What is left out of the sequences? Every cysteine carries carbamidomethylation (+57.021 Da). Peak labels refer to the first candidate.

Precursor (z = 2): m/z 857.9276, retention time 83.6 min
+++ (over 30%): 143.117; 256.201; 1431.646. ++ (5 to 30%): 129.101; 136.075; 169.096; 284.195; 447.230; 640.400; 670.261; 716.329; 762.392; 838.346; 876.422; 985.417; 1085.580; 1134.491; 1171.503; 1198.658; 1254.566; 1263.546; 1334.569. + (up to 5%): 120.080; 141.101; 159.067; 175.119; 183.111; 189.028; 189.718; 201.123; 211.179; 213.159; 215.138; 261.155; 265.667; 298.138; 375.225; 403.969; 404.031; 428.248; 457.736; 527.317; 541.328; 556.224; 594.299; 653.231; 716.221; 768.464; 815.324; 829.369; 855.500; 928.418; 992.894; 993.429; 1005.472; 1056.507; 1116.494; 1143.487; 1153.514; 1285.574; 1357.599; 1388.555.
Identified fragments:
120.08  imm(F)
129.10  y1-H2O
141.10  PA-CO internal
143.12  a2
169.10  PA internal
256.20  a3
261.16  y2
284.20  b3
298.14  PAE internal
447.23  y3
556.22  PAEEE internal
594.30  y4
670.26  PAEEEN internal
716.33  y12²⁺
762.39  y6
876.42  y7
1005.47  y8
1116.49  y9-H2O
1263.55  y10
1334.57  y11
1431.65  y12
Possible peptides:
- GIIPAEEENPAFWNK, probability 0.99
Modified residues: none
Error: +2.6 ppm
Matched intensity: 65%
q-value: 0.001
Order taken from the database: G1-I3, P10-A11, N14-K15

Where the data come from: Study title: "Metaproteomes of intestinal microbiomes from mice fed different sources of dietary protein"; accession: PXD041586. Sample details: strain: C57BL/6J; material: feces; treatment: 20% casein protein diet. Proteins were subjected to digestion with trypsin. Instrument = Q Exactive HF; fragmentation = HCD.